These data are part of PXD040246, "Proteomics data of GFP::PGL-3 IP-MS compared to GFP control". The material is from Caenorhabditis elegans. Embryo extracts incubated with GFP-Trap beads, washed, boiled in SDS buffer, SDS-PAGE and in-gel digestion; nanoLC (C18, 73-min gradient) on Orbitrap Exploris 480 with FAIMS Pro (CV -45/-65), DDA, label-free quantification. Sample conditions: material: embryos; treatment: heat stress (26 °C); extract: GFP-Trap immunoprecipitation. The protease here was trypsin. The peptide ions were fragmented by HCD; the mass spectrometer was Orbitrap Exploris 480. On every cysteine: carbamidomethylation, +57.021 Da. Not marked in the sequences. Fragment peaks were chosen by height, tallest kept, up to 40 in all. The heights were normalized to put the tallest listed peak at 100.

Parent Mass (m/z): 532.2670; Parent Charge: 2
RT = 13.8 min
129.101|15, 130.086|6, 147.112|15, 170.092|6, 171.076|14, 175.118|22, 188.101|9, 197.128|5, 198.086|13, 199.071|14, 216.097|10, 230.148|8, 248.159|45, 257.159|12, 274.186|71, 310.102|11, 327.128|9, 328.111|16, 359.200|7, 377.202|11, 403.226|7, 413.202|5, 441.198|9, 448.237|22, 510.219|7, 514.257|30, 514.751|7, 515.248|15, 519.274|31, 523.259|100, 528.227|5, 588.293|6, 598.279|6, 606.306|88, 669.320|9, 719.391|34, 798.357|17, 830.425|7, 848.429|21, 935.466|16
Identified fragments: 147.112 y(1) +K, 248.159 y(2) +T, 377.202 y(3) +E, 448.237 y(4) +A, 519.274 y(5) +A, 606.306 y(6) +S, 719.391 y(7) +L, 848.429 y(8) +E, 935.466 y(9) +S, 216.097 b(2) +QS, 129.101 y(1)-H2O, 130.086 y(1)-NH3, 230.148 y(2)-H2O, 588.293 y(6)-H2O, 830.425 y(8)-H2O, 198.086 b(2)-H2O, 199.071 b(2)-NH3, 327.128 b(3)-H2O, 328.111 b(3)-NH3, 441.198 b(4)-NH3, 528.227 b(5)-NH3, 598.279 b(6)-H2O, 669.320 b(7)-H2O, 798.357 b(8)-H2O, 188.101 a(2), 523.259 prec-H2O^2+
ID: QSELSAAETK (prob. 0.99)
Monoisotopic mass: 1062.5193 Da
Mass error: +0.1 ppm
Matched intensity: 71%
Bonds covered: 9 of 9
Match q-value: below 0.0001
Protein match: Structural maintenance of chromosomes protein 4 (smc-4, Q20060)
Measured neutral mass: 1062.519 Da
Order not fixed by the main ion series: none